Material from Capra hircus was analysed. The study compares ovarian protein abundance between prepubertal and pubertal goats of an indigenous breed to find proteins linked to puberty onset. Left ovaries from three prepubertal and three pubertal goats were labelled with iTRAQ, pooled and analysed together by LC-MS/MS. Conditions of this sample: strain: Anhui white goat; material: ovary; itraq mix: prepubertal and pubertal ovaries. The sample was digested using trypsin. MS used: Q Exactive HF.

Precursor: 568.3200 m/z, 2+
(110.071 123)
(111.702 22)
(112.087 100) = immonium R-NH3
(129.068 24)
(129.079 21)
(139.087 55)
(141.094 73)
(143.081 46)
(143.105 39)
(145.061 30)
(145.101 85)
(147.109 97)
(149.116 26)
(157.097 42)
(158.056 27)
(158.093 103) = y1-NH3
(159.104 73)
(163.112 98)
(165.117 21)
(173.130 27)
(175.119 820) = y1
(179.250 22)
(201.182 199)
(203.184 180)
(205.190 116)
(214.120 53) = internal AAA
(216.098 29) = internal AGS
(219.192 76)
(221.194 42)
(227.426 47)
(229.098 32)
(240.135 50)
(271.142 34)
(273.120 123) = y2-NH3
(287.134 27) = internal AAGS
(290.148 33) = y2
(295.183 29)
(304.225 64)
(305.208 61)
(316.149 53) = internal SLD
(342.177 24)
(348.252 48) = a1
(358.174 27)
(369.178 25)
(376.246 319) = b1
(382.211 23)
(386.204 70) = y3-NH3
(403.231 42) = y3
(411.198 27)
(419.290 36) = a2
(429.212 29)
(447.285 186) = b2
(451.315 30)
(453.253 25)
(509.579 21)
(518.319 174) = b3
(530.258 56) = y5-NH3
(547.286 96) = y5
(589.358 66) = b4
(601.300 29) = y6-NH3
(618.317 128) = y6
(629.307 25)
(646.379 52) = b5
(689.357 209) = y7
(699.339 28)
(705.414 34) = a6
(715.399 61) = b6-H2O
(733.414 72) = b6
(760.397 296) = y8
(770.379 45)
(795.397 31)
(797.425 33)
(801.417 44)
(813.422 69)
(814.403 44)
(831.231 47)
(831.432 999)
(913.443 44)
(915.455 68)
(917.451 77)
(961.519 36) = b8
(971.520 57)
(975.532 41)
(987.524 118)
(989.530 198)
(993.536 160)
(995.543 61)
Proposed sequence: [iTRAQ8plex]-AAAAGSLDR (confidence 0.99)
Theoretical neutral mass: 1134.6300 Da; Share of listed intensity explained: 44%; Bonds covered: 8 of 8